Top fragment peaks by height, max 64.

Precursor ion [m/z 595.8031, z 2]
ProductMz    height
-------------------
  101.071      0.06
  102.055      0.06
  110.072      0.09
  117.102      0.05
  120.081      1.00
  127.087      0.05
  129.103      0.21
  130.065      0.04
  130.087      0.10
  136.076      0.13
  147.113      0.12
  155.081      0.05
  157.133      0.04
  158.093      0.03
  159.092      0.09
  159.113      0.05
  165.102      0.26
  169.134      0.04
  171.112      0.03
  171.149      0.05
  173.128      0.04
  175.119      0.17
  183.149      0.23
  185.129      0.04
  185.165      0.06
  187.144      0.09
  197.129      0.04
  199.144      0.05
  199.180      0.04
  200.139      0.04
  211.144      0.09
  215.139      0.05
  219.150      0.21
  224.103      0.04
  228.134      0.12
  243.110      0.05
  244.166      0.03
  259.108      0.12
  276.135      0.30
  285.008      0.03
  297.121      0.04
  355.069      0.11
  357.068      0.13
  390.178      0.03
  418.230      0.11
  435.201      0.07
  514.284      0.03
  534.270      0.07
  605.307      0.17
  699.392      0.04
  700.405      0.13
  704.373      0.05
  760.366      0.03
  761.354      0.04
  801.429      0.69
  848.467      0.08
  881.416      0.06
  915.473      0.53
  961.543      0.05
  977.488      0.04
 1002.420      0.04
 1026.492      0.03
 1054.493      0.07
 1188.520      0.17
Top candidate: FQNPVAVMER - almost certain, 99%
Matched intensity: 49%; Bond coverage: 7 of 9; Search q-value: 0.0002; From protein: Glycylpeptide N-tetradecanoyltransferase (Tb10.61.2550, Q388H8); Location: 238-247; Organism: Trypanosoma brucei
Fragment matches:
- immonium F, 120.08
- y7, 801.43
- y8, 915.47
- b2, 276.14
- y1, 175.12
- y5, 605.31
- b2-NH3, 259.11
- y3, 435.20
- y4, 534.27
- immonium Q, 101.07
- immonium E, 102.06
- internal QN, 243.11
- y6, 704.37
- internal PV-CO, 169.13
- internal PV, 197.13
- internal VA, 171.11
- b3, 390.18
- y1-NH3, 158.09

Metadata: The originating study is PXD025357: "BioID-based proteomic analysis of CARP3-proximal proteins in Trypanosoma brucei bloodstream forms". The sample originates from Trypanosoma brucei. Recorded for this sample: material: cells; time: bloodstream form. Enzyme: trypsin. MS used: Q Exactive. Fragments with a clear isotope pattern were recalculated as singly charged ions.